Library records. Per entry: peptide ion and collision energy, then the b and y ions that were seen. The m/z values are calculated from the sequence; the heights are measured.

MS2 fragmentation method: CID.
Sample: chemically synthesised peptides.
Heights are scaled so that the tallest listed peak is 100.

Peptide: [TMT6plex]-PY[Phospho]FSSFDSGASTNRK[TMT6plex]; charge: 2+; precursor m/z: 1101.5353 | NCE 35
[376.276,13] [y1]; [481.783,1] [y7++]; [525.299,1] [y8++]; [570.253,5] [b2]; [582.812,2] [y9++]; [646.420,4] [y3]; [699.862,2] [y11++]; [717.321,85] [b3]; [743.378,1] [y12++]; [747.467,5] [y4];
[804.353,1] [b4]; [834.500,8] [y5]; [891.385,2] [b5]; [905.537,4] [y6]; [913.901,3] [b14++]; [938.427,4] [y14++]; [962.558,6] [y7]; [1038.453,100] [b6]; [1049.590,77] [y8]; [1153.480,56] [b7];
[1164.617,3] [y9]; [1240.512,3] [b8]; [1297.534,2] [b9]; [1311.685,2] [y10]; [1368.571,3] [b10]; [1398.718,2] [y11]; [1485.750,5] [y12]; [1632.818,2] [y13]; [1670.694,1] [b13]; [1826.795,2] [b14];
[1875.848,1] [y14]

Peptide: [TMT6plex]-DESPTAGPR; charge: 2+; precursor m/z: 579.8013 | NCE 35
[175.119,9] [y1]; [200.619,3] [y4++]; [251.143,3] [y5++]; [272.172,7] [y2]; [329.193,13] [y3]; [343.185,1] [y7++]; [345.197,64] [b1]; [400.230,15] [y4]; [407.706,2] [y8++]; [474.240,76] [b2];
[501.278,10] [y5]; [561.272,94] [b3]; [598.331,23] [y6]; [658.325,7] [b4]; [685.363,100] [y7]; [759.372,38] [b5]; [814.405,68] [y8]; [830.409,66] [b6]; [887.431,70] [b7]; [984.484,28] [b8]

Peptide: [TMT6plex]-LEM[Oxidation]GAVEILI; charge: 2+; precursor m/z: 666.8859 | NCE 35
[245.186,11] [y2]; [343.254,4] [b1]; [487.313,11] [y4]; [586.381,11] [y5]; [619.332,11] [b3]; [657.418,100] [y6]; [846.459,14] [b6]; [975.502,21] [b7]; [1088.586,32] [b8]

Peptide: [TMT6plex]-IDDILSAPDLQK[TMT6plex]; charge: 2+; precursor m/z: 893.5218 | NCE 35
[343.254,9] [b1]; [376.276,15] [y1]; [458.281,30] [b2]; [504.334,10] [y2]; [573.308,100] [b3]; [617.418,70] [y3]; [686.392,33] [b4]; [732.445,5] [y4]; [799.476,47] [b5]; [829.498,87] [y5];
[886.508,5] [b6]; [900.535,15] [y6]; [957.545,39] [b7]; [987.567,48] [y7]; [1100.651,34] [y8]; [1169.625,44] [b9]; [1213.735,63] [y9]; [1282.709,4] [b10]; [1328.762,24] [y10]; [1410.768,8] [b11];
[1443.789,10] [y11]

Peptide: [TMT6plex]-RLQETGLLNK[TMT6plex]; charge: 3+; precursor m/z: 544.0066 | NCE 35
[188.642,1] [y1++]; [193.639,1] [b1++]; [302.205,2] [y3++]; [314.211,5] [b3++]; [358.747,8] [y4++]; [376.276,62] [y1]; [378.732,33] [b4++]; [386.271,5] [b1]; [387.258,5] [y5++]; [429.256,16] [b5++];
[457.766,30] [b6++]; [490.319,100] [y2]; [499.355,9] [b2]; [502.303,2] [y7++]; [514.309,89] [b7++]; [570.851,73] [b8++]; [603.403,60] [y3]; [622.874,1] [y9++]; [627.414,3] [b3]; [627.872,49] [b9++];
[716.487,10] [y4]; [756.457,6] [b4]; [773.508,13] [y5]; [857.504,2] [b5]; [874.556,10] [y6]; [914.526,8] [b6]; [1003.599,1] [y7]; [1027.610,10] [b7]; [1131.657,2] [y8]; [1140.694,4] [b8];
[1244.741,1] [y9]

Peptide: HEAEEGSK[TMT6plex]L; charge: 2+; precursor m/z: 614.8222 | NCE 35
[267.109,41] [b2]; [338.146,6] [b3]; [467.188,17] [b4]; [481.771,3] [y7++]; [489.360,13] [y2]; [546.293,10] [y8++]; [549.275,86] [b8++]; [576.392,10] [y3]; [596.231,30] [b5]; [633.413,49] [y4];
[653.253,4] [b6]; [740.285,4] [b7]; [762.456,32] [y5]; [891.498,28] [y6]; [962.536,100] [y7]; [1091.578,14] [y8]

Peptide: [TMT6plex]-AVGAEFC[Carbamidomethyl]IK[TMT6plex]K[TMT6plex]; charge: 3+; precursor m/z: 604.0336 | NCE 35
[301.207,28] [b1]; [367.270,7] [y2++]; [376.276,32] [y1]; [400.276,25] [b2]; [423.812,11] [y3++]; [457.297,11] [b3]; [503.828,17] [y4++]; [528.334,14] [b4]; [577.362,83] [y5++]; [641.883,9] [y6++];
[657.377,44] [b5]; [677.402,21] [y7++]; [705.913,97] [y8++]; [717.913,39] [b9++]; [733.534,20] [y2]; [755.447,100] [y9++]; [804.445,14] [b6]; [846.618,7] [y3]; [964.476,8] [b7]; [1006.648,5] [y4];
[1077.560,3] [b8]; [1153.717,4] [y5]; [1282.759,3] [y6]; [1353.797,3] [y7]

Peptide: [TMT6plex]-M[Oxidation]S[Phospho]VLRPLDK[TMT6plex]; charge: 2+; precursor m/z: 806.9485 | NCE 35
[376.276,100] [y1]; [377.206,19] [b1]; [429.274,2] [y5++]; [456.732,2] [b5++]; [485.816,1] [y6++]; [491.303,6] [y2]; [505.259,2] [b6++]; [544.204,4] [b2]; [561.801,3] [b7++]; [604.387,1] [y3];
[618.849,8] [y8++]; [619.314,8] [b8++]; [643.272,13] [b3]; [701.440,59] [y4]; [756.356,27] [b4]; [857.541,9] [y5]; [912.458,30] [b5]; [970.625,9] [y6]; [1069.693,9] [y7]; [1122.594,5] [b7];
[1236.691,6] [y8]; [1237.621,61] [b8]

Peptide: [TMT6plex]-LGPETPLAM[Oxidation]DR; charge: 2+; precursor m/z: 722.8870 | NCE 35
[343.254,75] [b1]; [400.276,50] [b2]; [626.371,100] [b4]; [819.403,50] [y7]; [937.556,25] [b7]; [1008.593,25] [b8]; [1045.498,25] [y9]; [1102.520,75] [y10]; [1270.655,50] [b10]

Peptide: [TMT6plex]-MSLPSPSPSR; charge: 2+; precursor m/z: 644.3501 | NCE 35
[359.204,6] [y3]; [361.211,19] [b1]; [420.732,5] [y8++]; [446.236,2] [y4]; [448.243,39] [b2]; [543.289,29] [y5]; [561.327,67] [b3]; [630.321,14] [y6]; [658.380,3] [b4]; [727.373,100] [y7];
[745.412,32] [b5]; [840.457,13] [y8]; [842.464,3] [b6]; [927.489,39] [y9]; [929.496,36] [b7]; [1113.581,9] [b9]

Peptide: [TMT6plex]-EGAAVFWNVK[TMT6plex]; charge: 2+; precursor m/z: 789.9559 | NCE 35
[359.213,22] [b1]; [376.276,50] [y1]; [416.234,19] [b2]; [475.344,25] [y2]; [487.271,49] [b3]; [558.308,91] [b4]; [589.387,45] [y3]; [657.377,97] [b5]; [775.466,63] [y4]; [804.445,52] [b6];
[922.535,100] [y5]; [990.525,20] [b7]; [1021.603,43] [y6]; [1092.640,33] [y7]; [1104.568,37] [b8]; [1163.677,10] [y8]; [1203.636,30] [b9]; [1220.699,34] [y9]